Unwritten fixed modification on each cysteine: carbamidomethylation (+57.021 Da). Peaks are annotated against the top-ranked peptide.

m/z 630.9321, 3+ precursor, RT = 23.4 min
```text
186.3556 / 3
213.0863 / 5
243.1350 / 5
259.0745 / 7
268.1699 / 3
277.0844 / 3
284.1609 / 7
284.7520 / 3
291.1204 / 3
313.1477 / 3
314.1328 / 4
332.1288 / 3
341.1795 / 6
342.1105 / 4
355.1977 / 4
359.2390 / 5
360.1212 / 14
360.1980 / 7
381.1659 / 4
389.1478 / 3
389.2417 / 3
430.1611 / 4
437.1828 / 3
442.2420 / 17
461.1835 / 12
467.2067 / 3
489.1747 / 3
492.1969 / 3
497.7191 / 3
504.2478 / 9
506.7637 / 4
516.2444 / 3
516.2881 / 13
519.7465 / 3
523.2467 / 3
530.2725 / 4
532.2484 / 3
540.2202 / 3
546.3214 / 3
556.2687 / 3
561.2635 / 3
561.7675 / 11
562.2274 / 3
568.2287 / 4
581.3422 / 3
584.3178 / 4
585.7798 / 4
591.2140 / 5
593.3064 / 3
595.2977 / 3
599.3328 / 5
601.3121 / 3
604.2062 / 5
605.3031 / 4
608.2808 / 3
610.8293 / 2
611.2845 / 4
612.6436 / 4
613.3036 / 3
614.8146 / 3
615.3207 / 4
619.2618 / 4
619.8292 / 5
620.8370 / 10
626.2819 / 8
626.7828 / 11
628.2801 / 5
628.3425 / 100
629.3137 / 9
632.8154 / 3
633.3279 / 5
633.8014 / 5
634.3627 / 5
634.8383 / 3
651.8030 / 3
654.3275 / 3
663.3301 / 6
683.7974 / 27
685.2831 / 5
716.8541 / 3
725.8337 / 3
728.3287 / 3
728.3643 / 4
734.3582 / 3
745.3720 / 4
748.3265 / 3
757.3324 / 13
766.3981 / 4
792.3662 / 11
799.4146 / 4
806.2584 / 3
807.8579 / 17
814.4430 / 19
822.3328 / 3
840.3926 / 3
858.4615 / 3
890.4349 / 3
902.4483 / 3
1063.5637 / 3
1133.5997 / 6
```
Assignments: [(213.0863, "b2-CH4SO"), (259.0745, "b2-H2O"), (277.0844, "b2"), (314.1328, "b3-CH4SO"), (360.1212, "b3-H2O"), (360.1980, "y3"), (442.2420, "y4-NH3"), (504.2478, "y9 2+"), (516.2881, "y5"), (561.7675, "y10 2+"), (626.2819, "y11 2+"), (626.7828, "y11 2+ isotope"), (651.8030, "y12-CH4SO 2+"), (663.3301, "y6"), (683.7974, "y12 2+"), (728.3643, "y7-CH4SO"), (748.3265, "y13-H2O 2+"), (757.3324, "y13 2+"), (792.3662, "y7"), (807.8579, "y14 2+"), (902.4483, "y8-H2O")]
First choice: EM[Oxidation]TFDEDSKEM[Oxidation]GVANR, 99%
Modified residues: oxidation on M2 and oxidation on M11; Molecular formula: C75H119N21O32S2; Calculated mass: 1889.7771 Da; Precursor mass error: -1.4 ppm; Bonds covered: 10 of 15; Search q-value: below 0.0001; Precursor neutral mass: 1889.774 Da; Order taken from the database: E1-M2, S8-K9, G12-V13, A14-R16

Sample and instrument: Sample species: Arabidopsis thaliana. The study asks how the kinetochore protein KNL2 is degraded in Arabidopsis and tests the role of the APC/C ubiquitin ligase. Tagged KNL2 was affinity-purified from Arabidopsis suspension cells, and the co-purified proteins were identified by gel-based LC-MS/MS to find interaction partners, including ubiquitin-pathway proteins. Conditions of this sample: extract: IgG bead affinity purification, in-gel tryptic digest. The proteins had been digested by trypsin. Spectra from maXis.